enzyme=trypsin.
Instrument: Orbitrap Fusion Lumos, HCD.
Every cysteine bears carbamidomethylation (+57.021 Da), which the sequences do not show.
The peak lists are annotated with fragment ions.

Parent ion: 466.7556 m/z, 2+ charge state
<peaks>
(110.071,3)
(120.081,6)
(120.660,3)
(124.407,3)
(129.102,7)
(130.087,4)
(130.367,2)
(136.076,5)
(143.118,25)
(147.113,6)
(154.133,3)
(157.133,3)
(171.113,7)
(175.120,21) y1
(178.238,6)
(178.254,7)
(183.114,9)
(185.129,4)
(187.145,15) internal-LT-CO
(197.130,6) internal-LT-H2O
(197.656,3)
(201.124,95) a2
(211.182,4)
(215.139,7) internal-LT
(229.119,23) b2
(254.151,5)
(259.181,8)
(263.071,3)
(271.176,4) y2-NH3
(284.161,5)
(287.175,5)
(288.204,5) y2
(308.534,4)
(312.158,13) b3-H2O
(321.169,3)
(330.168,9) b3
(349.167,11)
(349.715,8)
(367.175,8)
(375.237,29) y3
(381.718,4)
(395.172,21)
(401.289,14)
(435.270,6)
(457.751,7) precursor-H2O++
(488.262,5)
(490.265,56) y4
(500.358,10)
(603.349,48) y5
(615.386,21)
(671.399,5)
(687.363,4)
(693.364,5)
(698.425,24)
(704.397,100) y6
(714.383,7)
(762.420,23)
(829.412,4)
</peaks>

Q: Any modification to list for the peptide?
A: None to report.

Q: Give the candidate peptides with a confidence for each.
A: DLTLDSLR
Confidence in the match: almost certain